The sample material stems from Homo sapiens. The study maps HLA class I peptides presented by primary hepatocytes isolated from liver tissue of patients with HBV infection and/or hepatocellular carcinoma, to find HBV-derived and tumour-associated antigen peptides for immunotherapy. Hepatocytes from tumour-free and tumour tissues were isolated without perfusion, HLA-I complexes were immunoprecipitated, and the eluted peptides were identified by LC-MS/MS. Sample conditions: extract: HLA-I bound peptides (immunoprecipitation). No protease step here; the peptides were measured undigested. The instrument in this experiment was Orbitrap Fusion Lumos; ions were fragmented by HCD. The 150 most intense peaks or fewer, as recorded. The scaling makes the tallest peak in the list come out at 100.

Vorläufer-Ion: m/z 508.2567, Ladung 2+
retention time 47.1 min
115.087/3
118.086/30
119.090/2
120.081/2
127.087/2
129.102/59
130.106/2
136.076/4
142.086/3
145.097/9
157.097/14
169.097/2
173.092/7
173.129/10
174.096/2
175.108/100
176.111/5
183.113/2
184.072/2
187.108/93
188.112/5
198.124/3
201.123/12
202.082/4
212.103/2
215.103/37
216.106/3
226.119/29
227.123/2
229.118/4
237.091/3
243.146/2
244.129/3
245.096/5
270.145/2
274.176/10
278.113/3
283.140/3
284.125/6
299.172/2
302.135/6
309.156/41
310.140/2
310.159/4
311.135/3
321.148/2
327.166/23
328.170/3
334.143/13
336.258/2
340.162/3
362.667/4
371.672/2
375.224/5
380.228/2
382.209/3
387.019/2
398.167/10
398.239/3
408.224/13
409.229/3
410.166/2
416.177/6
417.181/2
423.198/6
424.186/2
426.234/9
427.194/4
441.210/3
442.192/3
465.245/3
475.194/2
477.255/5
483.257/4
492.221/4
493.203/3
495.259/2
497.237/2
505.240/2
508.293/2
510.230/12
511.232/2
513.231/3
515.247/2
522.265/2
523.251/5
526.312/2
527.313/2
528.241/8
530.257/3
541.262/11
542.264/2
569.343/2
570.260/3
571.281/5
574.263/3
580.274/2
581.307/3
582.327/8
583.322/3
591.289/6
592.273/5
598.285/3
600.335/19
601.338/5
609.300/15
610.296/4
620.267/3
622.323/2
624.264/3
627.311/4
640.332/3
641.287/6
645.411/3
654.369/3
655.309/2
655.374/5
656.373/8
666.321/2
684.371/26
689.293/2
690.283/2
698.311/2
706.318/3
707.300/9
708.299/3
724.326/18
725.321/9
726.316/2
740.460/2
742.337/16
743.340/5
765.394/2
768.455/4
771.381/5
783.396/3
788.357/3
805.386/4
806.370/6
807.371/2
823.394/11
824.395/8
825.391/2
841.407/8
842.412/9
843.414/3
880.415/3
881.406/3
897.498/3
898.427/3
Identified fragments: 118.086 is y1+ | 119.090 is y1+ isotope | 157.097 is y2-H2O+ | 173.129 is internal-TV-CO | 175.108 is y2+ | 176.111 is y2+ isotope | 183.113 is internal-TV-H2O | 184.072 is internal-SN-H2O | 187.108 is a2+ | 188.112 is a2+ isotope | 198.124 is internal-PQ-CO | 201.123 is internal-TV | 202.082 is internal-SN | 212.103 is internal-NP | 215.103 is b2+ | 216.106 is b2+ isotope | 226.119 is internal-PQ | 227.123 is internal-PQ isotope | 274.176 is y3+ | 284.125 is b3-H2O+ | 302.135 is b3+ | 309.156 is internal-PQT-H2O | 310.159 is internal-PQT-H2O isotope | 327.166 is internal-PQT | 328.170 is internal-PQT isotope | 340.162 is internal-NPQ | 375.224 is y4+ | 398.167 is b4-H2O+ | 416.177 is b4+ | 417.181 is b4+ isotope | 426.234 is internal-PQTV | 427.194 is internal-SNPQ | 441.210 is internal-NPQT | 483.257 is internal-PQTVG | 513.231 is b5+ | 582.327 is y6-H2O+ | 600.335 is y6+ | 601.338 is y6+ isotope | 624.264 is b6-NH3+ | 641.287 is b6+ | 724.326 is b7-H2O+ | 742.337 is b7+ | 743.340 is b7+ isotope | 783.396 is y8-H2O+ | 823.394 is b8-H2O+ | 824.395 is b8-H2O+ isotope | 825.391 is b8-H2O+ 2nd isotope | 841.407 is b8+ | 842.412 is b8+ isotope | 843.414 is b8+ 2nd isotope | 880.415 is b9-H2O+ | 881.406 is b9-NH3+ | 898.427 is b9+
Putative peptide: DVSNPQTVGV
ID confidence: 0.99
Close rivals: nothing close
Chemical formula: C42H70N12O17
Calculated monoisotopic mass: 1014.4982 Da
Error: +0.6 ppm
Matched intensity: 59%
Cleavages seen: 8 of 9
From protein: Sorting nexin-3 (SNX3, O60493)
Residues: 32-41
Taxon: Homo sapiens
Order not fixed by the main ion series: D1-V2